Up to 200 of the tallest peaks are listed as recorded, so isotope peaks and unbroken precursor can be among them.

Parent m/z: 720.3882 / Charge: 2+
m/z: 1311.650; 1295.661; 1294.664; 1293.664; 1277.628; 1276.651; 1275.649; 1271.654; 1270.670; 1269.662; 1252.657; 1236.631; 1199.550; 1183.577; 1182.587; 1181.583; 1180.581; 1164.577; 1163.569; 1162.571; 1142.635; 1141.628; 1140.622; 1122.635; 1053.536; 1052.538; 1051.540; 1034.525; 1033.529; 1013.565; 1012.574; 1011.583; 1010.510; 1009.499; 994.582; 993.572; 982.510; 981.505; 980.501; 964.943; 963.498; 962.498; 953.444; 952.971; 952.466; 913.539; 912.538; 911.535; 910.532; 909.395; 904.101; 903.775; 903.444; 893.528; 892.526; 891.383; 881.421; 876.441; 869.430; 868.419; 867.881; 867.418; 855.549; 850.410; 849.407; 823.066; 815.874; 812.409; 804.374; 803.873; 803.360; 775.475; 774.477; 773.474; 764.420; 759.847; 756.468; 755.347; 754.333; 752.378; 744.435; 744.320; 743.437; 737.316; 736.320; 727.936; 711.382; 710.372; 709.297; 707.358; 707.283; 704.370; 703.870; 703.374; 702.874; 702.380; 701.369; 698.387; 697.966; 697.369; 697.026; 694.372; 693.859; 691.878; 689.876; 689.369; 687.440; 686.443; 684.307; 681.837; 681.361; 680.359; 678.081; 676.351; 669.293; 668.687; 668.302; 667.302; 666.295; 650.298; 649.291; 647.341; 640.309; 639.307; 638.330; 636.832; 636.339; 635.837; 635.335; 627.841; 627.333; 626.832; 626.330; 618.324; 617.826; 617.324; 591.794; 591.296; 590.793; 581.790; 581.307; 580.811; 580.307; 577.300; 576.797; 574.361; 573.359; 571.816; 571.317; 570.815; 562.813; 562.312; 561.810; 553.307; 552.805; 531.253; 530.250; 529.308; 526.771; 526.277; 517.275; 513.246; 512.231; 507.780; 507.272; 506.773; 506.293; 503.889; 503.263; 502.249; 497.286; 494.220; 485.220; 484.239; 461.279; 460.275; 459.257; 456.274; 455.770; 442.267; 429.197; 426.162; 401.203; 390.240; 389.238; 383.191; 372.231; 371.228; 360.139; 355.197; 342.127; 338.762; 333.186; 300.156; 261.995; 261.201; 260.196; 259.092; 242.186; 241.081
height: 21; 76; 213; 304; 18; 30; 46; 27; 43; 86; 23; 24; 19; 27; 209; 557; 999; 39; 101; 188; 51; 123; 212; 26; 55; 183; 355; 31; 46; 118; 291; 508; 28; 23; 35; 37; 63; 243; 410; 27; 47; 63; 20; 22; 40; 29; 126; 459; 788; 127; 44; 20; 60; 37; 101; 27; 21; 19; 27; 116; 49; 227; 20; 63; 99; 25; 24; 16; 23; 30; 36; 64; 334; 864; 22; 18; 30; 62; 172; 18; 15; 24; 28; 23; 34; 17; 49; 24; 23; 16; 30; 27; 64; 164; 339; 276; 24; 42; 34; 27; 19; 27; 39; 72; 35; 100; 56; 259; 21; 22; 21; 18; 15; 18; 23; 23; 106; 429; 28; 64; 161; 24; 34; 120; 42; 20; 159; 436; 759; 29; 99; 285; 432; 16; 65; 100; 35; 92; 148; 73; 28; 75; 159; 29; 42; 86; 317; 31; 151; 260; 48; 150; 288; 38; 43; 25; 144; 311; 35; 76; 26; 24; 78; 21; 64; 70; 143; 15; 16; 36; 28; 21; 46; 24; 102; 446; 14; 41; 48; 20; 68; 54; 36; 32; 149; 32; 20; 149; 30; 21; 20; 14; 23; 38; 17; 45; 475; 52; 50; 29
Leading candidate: GLEETHSLLAEIK
Confidence: 99%
Mods: none
Formula: C63H106N16O22
Monoisotopic mass: 1438.7668 Da
Backbone bonds with an ion: 12 of 12
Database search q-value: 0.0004
Order taken from the database: none
Fragment annotation: [(241.081, "internal EE-H2O"), (242.186, "y2-H2O"), (259.092, "internal EE"), (260.196, "y2"), (261.201, "y2 isotope"), (300.156, "b3"), (342.127, "internal EET-H2O"), (360.139, "internal EET"), (371.228, "y3-H2O"), (372.231, "y3-H2O isotope"), (389.238, "y3"), (390.240, "y3 isotope"), (401.203, "a4"), (429.197, "b4"), (442.267, "y4-H2O"), (455.770, "y8++"), (456.274, "y8++ isotope"), (460.275, "y4"), (461.279, "y4 isotope"), (497.286, "y9-H2O++"), (502.249, "a5"), (506.293, "y9++"), (512.231, "b5-H2O"), (526.277, "b10++"), (530.250, "b5"), (531.253, "b5 isotope"), (561.810, "y10-H2O++"), (562.312, "y10-H2O++ isotope"), (562.813, "y10-H2O++ 2nd isotope"), (570.815, "y10++"), (571.317, "y10++ isotope"), (571.816, "y10++ 2nd isotope"), (573.359, "y5"), (574.361, "y5 isotope"), (581.790, "b11-H2O++"), (590.793, "b11++"), (591.296, "b11++ isotope"), (591.794, "b11++ 2nd isotope"), (626.330, "y11-H2O++"), (626.832, "y11-H2O++ isotope"), (627.333, "y11-H2O++ 2nd isotope"), (635.335, "y11++"), (635.837, "y11++ isotope"), (636.339, "y11++ 2nd isotope"), (638.330, "b12-H2O++"), (639.307, "a6"), (640.309, "a6 isotope"), (647.341, "b12++"), (649.291, "b6-H2O"), (650.298, "b6-H2O isotope"), (667.302, "b6"), (668.302, "b6 isotope"), (686.443, "y6"), (687.440, "y6 isotope"), (691.878, "y12++"), (711.382, "p-H2O++"), (736.320, "b7-H2O"), (737.316, "b7-H2O isotope"), (754.333, "b7"), (773.474, "y7"), (774.477, "y7 isotope"), (775.475, "y7 2nd isotope"), (849.407, "b8-H2O"), (850.410, "b8-H2O isotope"), (867.418, "b8"), (868.419, "b8 isotope"), (869.430, "b8 2nd isotope"), (892.526, "y8-H2O"), (893.528, "y8-H2O isotope"), (910.532, "y8"), (911.535, "y8 isotope"), (912.538, "y8 2nd isotope"), (913.539, "y8 3rd isotope"), (962.498, "b9-H2O"), (963.498, "b9-H2O isotope"), (980.501, "b9"), (981.505, "b9 isotope"), (982.510, "b9 2nd isotope"), (993.572, "y9-H2O"), (994.582, "y9-H2O isotope"), (1011.583, "y9"), (1033.529, "b10-H2O"), (1034.525, "b10-H2O isotope"), (1051.540, "b10"), (1052.538, "b10 isotope"), (1053.536, "b10 2nd isotope"), (1140.622, "y10"), (1141.628, "y10 isotope"), (1142.635, "y10 2nd isotope"), (1162.571, "b11-H2O"), (1163.569, "b11-H2O isotope"), (1164.577, "b11-H2O 2nd isotope"), (1180.581, "b11"), (1181.583, "b11 isotope"), (1182.587, "b11 2nd isotope"), (1269.662, "y11"), (1270.670, "y11 isotope"), (1275.649, "b12-H2O"), (1276.651, "b12-H2O isotope"), (1293.664, "b12"), (1294.664, "b12 isotope"), (1295.661, "b12 2nd isotope")]

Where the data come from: The protease used was trypsin. Acquired on LTQ Orbitrap Velos with CID.